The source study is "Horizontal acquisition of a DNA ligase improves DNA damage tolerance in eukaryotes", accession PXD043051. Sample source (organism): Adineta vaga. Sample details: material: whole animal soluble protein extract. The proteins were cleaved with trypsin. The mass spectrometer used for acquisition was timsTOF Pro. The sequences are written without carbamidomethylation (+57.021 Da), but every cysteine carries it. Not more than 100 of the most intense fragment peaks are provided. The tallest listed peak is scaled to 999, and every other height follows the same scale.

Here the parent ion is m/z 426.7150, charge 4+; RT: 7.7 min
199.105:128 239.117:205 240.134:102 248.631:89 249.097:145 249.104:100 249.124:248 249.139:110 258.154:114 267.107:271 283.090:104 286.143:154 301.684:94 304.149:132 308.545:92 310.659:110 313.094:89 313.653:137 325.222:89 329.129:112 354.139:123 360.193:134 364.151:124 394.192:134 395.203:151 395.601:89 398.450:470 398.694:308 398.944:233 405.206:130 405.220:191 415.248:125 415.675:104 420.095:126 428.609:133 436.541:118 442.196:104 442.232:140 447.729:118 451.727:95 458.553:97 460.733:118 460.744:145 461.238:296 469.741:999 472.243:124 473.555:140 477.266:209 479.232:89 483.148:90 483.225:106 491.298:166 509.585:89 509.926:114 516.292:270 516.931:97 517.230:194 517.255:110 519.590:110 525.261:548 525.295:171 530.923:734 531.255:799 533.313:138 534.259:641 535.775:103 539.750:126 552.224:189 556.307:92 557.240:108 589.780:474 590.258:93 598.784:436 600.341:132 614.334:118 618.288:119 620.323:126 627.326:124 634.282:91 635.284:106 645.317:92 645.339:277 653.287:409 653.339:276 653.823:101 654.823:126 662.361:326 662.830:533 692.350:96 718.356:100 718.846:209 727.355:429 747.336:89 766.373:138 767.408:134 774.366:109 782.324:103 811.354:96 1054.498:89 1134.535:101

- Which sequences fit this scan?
  IHEKEEEFETTRR, very high, 99%

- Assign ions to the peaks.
  y(4) at 533.31, y(5) at 662.36, y(6)²⁺ at 405.22, y(7)²⁺ at 469.74, y(8)²⁺ at 534.26, y(9)²⁺ at 598.78, y(10)²⁺ at 662.83, y(11)²⁺ at 727.36, y(12)³⁺ at 530.92, b(6) at 766.37, b(11)³⁺ at 458.55, y(3)-NH3 at 415.25, y(4)-NH3 at 516.29, y(4)-H2O²⁺ at 258.15, y(5)-NH3 at 645.34, y(7)-H2O²⁺ at 460.73, y(8)-H2O²⁺ at 525.26, y(9)-H2O²⁺ at 589.78, y(9)-NH3²⁺ at 590.26, y(10)-H2O²⁺ at 653.82, y(11)-H2O²⁺ at 718.36, y(11)-NH3²⁺ at 718.85, b(5)-NH3²⁺ at 310.66, internal-HEK at 395.20, y(12)³⁺ M+1 at 531.26

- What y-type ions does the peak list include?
  y4, y5, y6, y7, y8, y9, y10, y11 and y12.